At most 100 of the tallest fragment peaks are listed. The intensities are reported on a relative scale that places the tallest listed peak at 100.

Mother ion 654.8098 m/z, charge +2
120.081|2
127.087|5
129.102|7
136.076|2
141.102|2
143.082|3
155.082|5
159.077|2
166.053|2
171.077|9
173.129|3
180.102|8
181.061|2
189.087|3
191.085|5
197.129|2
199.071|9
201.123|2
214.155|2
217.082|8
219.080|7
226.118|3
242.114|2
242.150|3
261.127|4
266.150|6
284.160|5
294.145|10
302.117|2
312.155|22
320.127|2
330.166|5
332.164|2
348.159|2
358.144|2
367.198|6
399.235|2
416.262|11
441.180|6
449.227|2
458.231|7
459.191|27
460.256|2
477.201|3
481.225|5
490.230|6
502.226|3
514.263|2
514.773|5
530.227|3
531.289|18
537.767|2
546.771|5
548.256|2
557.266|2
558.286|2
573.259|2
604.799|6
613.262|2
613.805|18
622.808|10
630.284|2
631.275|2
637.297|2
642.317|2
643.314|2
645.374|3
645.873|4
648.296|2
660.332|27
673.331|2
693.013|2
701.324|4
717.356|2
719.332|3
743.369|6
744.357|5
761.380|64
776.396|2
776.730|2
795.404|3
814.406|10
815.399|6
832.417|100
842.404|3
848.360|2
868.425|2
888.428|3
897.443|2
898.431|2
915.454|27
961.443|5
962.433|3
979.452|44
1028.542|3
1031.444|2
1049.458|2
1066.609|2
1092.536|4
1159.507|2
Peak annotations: {"y3+": 416.262, "y4+": 531.289, "y5+": 660.332, "y6+": 761.380, "y7+": 832.417, "y8+": 979.452, "y8++": 490.230, "y9+": 1092.536, "y9++": 546.771, "b2+": 217.082, "b3+": 330.166, "b4+": 477.201, "b9+": 1049.458, "y2-H2O+": 242.150, "y3-NH3+": 399.235, "y4-NH3+": 514.263, "y5-H2O+": 642.317, "y6-H2O+": 743.369, "y6-NH3+": 744.357, "y7-H2O+": 814.406, "y8-CH4SO+": 915.454, "y8-H2O+": 961.443, "y8-NH3+": 962.433, "y8-CH4SO++": 458.231, "y8-H2O++": 481.225, "y9-CH4SO+": 1028.542, "y9-CH4SO++": 514.773, "y9-H2O++": 537.767, "b2-H2O+": 199.071, "b3-H2O+": 312.155, "b4-H2O+": 459.191, "b5-H2O+": 530.227, "b6-H2O+": 631.275, "b9-H2O+": 1031.444, "b10-H2O+": 1159.507, "a2+": 189.087, "p-CH4SO++": 622.808, "SI-CO internal": 173.129, "M(+15.99)A-CO internal": 191.085, "SI internal": 201.123, "M(+15.99)A internal": 219.080, "IM(+15.99) internal": 261.127, "M(+15.99)AT-H2O internal": 302.117, "M(+15.99)AT internal": 320.127, "IM(+15.99)A internal": 332.164, "SIM(+15.99) internal": 348.159, "TEDR internal": 502.226}
Leading candidate: ESIM(+15.99)ATEDRQL [confident, 99%]
Modified residues: oxidation on M4
Precursor mass error: +1.8 ppm
Matched intensity: 72%
Protein: Carbamoyl-phosphate synthase [ammonia], mitochondrial (CPS1, P31327)
Location: 539-549
Species: Homo sapiens
Observed mass: 1307.605 Da

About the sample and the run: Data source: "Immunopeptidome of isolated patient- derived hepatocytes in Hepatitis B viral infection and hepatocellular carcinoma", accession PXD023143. Species of origin: Homo sapiens. Sample conditions: extract: HLA-I bound peptides (immunoprecipitation). Note that the peptides were measured with no protease digestion. The instrument in this experiment was Orbitrap Fusion Lumos; ions were fragmented by HCD.